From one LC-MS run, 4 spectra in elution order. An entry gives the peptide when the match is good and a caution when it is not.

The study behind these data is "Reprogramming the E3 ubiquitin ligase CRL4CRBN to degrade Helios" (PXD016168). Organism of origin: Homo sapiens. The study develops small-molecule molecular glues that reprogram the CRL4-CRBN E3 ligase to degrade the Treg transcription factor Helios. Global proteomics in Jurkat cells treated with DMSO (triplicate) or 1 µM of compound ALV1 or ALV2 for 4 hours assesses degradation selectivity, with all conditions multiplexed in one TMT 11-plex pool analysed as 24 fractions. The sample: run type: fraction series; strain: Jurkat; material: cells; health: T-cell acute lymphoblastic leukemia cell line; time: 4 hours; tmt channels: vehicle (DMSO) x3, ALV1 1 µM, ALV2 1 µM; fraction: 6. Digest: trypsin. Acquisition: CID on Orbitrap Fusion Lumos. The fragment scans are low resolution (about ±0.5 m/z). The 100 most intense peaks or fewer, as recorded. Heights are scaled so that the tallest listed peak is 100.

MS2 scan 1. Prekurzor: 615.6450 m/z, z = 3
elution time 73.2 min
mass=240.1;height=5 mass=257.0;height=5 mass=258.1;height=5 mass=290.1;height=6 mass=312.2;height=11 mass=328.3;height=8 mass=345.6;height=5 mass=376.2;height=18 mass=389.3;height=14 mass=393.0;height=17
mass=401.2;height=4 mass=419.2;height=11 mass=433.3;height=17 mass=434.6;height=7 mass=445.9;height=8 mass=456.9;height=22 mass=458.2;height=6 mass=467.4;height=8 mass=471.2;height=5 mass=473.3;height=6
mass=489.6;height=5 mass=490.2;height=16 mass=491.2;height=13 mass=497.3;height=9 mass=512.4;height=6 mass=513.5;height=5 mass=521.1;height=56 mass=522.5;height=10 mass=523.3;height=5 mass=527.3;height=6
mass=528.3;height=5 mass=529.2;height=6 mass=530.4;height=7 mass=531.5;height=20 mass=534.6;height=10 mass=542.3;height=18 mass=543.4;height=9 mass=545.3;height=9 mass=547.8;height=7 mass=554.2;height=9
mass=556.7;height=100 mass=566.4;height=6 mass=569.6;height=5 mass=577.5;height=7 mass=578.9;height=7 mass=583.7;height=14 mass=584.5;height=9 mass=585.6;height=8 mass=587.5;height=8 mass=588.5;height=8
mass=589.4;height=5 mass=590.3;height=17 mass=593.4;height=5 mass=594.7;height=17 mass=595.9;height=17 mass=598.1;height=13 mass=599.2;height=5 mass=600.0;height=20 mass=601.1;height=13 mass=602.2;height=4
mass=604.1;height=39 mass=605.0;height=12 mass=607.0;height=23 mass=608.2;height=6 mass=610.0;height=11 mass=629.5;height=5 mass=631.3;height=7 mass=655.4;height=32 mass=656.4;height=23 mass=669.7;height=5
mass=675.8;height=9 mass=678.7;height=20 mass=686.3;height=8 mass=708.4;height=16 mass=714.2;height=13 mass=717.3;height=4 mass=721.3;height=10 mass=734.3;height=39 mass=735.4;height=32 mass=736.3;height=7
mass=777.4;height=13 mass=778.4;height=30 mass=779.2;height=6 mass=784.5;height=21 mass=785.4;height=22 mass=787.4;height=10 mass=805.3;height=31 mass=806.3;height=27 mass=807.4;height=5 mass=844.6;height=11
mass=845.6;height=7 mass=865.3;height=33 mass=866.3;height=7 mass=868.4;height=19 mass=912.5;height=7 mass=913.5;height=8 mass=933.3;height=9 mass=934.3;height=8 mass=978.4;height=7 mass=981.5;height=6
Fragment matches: 290.1 y2 +DR, 419.2 y3 +E, 490.2 y4 +A, 734.3 y6 +DE, 805.3 y7 +A, 933.3 y8 +Q, 467.4 y8^2+, 531.5 y9^2+ +Q, 471.2 b2 +[TMT6plex]-IQ, 542.3 b3 +A, 655.4 b4 +L, 784.5 b5 +Q[Deamidated], 912.5 b6 +Q, 521.1 b7^2+ +Q, 556.7 b8^2+ +A, 778.4 b12^2+, 401.2 y3-H2O, 717.3 y6-NH3
Match: [TMT6plex]-IQALQ[Deamidated]QQADEAEDR
Probability correct: 90%
Lower-ranked matches: none
Chemical formula: C73[13C]4H126N21[15N]O30 | Monoisotopic mass: 1843.9115 Da | Measured neutral mass: 1843.913 Da

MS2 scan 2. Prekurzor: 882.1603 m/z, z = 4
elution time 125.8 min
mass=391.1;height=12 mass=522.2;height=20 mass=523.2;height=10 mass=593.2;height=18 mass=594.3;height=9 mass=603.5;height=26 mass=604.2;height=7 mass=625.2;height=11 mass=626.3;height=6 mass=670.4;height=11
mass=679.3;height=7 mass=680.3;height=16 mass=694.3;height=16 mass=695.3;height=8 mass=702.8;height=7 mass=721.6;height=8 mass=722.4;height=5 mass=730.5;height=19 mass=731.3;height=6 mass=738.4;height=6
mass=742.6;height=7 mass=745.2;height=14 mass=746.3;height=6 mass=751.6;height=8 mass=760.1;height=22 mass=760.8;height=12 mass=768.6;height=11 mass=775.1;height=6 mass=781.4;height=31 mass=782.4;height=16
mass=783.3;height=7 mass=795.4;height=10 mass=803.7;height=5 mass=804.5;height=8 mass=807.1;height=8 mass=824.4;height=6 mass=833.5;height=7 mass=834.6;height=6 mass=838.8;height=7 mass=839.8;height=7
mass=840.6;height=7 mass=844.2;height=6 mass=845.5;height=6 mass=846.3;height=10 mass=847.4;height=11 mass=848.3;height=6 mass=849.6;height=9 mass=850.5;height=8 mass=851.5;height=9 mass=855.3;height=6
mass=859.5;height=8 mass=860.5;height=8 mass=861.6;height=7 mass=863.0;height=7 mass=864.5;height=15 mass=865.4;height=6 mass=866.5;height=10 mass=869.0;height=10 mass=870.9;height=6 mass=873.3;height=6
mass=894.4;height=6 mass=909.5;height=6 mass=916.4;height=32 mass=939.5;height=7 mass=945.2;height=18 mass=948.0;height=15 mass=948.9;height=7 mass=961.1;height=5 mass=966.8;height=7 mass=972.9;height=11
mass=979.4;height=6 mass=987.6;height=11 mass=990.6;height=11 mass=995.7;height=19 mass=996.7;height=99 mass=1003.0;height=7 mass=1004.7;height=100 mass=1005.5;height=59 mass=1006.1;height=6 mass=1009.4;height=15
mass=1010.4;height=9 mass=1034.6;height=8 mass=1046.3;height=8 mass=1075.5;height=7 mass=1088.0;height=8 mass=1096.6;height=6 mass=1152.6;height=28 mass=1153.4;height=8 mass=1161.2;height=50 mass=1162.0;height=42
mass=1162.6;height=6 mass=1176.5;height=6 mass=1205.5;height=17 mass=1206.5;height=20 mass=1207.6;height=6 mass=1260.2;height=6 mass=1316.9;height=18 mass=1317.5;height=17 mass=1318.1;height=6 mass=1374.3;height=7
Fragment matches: 391.1 y3 +SER, 522.2 y4 +M, 593.2 y5 +A, 694.3 y6 +T, 781.4 y7 +S, 894.4 y8 +I, 1009.4 y9 +D, 1205.5 y11 +PV, 603.5 y11^2+, 730.5 b11^2+, 847.4 b13^2+ +FS, 948.0 b15^2+ +SN, 1004.7 b16^2+ +L, 1096.6 b18^2+ +PS, 1161.2 b19^2+ +E, 1316.9 b22^2+ +PVD, 864.5 y16-H2O^2+, 995.7 b16-H2O^2+, 594.3 y5 isotope, 695.3 y6 isotope, 782.4 y7 isotope, 1010.4 y9 isotope
Match: NGEENK[TMT6plex]DDDNVFSSNLPSEPVDISTAMSER
Probability correct: 99%
Lower-ranked matches: none
Chemical formula: C142[13C]4H230N39[15N]O59S | Monoisotopic mass: 3524.6052 Da | Measured neutral mass: 3524.612 Da

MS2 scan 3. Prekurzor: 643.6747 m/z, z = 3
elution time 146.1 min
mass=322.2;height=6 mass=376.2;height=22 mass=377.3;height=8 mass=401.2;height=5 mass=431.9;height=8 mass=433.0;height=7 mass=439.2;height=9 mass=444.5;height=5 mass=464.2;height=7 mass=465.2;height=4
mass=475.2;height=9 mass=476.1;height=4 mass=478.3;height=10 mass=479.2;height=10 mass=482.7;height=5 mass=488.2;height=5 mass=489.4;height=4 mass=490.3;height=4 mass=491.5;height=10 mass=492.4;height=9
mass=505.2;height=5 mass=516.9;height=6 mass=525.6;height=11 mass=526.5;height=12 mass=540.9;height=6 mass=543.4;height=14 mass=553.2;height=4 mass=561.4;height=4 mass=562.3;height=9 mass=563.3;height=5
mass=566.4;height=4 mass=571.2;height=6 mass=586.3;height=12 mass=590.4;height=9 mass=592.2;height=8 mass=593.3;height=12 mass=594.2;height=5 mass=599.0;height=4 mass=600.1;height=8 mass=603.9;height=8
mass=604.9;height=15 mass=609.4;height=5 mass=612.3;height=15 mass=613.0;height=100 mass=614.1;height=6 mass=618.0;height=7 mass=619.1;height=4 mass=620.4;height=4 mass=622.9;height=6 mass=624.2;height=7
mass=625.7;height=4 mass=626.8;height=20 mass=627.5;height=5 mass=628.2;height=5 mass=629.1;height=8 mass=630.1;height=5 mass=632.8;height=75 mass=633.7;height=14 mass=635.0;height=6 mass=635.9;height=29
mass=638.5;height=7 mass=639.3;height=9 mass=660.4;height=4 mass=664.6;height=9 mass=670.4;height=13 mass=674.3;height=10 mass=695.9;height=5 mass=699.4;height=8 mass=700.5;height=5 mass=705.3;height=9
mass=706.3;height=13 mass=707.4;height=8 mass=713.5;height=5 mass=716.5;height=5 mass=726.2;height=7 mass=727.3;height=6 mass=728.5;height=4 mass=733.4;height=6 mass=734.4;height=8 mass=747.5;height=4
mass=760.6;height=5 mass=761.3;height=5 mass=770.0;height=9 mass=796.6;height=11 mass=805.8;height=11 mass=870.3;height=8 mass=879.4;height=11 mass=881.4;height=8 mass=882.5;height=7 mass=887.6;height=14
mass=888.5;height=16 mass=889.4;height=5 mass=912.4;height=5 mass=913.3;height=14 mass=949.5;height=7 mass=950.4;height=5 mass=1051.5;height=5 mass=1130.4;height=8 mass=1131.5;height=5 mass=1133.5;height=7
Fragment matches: 322.2 y2 +FR, 464.2 y4 +AA, 593.3 y5 +Q[Deamidated], 706.3 y6 +I, 475.2 y8^2+ +NQ, 525.6 y9^2+ +T, 478.3 b2 +[TMT6plex]-FT, 491.5 b7^2+, 612.3 b9^2+ +NQ, 376.2 y3-NH3, 594.2 y5 isotope
Match: [TMT6plex]-FTPGTFTNQIQ[Deamidated]AAFR
Probability correct: 55%
Lower-ranked matches: [TMT6plex]-FTPGTFTN[Deamidated]QIQAAFR (15%); [TMT6plex]-FTPGTFTNQ[Deamidated]IQAAFR (5%)
The peaks do not settle the modification site.
Measured neutral mass: 1928.002 Da

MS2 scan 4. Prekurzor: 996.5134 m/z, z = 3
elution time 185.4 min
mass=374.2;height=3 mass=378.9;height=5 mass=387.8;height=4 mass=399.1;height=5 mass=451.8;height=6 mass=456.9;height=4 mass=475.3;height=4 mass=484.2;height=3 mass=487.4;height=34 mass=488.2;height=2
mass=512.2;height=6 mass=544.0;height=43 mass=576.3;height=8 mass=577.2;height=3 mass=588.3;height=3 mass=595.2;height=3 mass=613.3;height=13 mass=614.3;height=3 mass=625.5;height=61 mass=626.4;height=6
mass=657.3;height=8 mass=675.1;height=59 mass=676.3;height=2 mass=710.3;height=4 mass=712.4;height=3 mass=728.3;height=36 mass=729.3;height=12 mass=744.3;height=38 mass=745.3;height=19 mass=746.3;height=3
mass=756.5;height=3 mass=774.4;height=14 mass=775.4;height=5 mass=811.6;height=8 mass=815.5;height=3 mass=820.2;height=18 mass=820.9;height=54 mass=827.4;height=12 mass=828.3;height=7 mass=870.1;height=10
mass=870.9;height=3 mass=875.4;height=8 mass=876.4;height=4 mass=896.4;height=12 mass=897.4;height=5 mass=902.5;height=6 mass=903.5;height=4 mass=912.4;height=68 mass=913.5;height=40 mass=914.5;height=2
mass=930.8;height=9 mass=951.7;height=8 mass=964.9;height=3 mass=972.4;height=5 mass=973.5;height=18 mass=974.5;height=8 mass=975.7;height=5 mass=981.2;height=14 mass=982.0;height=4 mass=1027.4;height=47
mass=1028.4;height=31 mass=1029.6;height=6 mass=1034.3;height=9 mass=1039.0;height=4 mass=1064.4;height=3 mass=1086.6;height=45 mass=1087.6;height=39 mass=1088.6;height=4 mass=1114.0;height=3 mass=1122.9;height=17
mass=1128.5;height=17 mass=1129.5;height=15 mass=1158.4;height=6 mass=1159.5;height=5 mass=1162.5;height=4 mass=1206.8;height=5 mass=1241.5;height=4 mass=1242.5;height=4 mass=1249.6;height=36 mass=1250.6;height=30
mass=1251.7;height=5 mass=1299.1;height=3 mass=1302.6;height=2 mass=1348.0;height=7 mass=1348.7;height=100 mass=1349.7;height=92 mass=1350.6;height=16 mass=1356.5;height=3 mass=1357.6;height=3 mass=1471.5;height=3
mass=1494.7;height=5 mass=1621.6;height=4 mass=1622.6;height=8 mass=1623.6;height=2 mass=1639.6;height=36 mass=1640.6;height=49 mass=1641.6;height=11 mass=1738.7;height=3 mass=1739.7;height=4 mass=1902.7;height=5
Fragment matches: 475.3 y4, 576.3 y5 +T, 744.3 y7 +PA, 815.5 y8 +A, 912.4 y9 +P, 456.9 y9^2+, 1027.4 y10 +D, 1128.5 y11 +T, 1356.5 y13 +DL, 1471.5 y14 +D, 1639.6 y16 +PA, 820.9 y16^2+, 1738.7 y17 +V, 870.1 y17^2+, 588.3 b4, 774.4 b6 +SV, 902.5 b7 +Q, 973.5 b8 +A, 1086.6 b9 +I, 544.0 b9^2+, 1249.6 b10 +Y, 625.5 b10^2+, 1348.7 b11 +V, 930.8 b16^2+, 981.2 b17^2+ +T, 1122.9 b20^2+ +DPA, 811.6 y16-H2O^2+, 1034.3 y20-H2O^2+, 657.3 b5-H2O, 487.4 b3 or b8^2+, 577.2 y5 isotope, 745.3 y7 isotope, 775.4 b6 isotope, 903.5 b7 isotope, 913.5 y9 isotope, 974.5 b8 isotope, 1028.4 y10 isotope, 1087.6 b9 isotope, 1129.5 y11 isotope, 1250.6 b10 isotope, 1349.7 b11 isotope, 1357.6 y13 isotope, 1739.7 y17 isotope
Match: [TMT6plex]-GSITSVQAIYVPADDLTDPAPATTFAH
Probability correct: 99%
Lower-ranked matches: none
Chemical formula: C131[13C]4H208N31[15N]O44 | Monoisotopic mass: 2986.5127 Da | Measured neutral mass: 2986.518 Da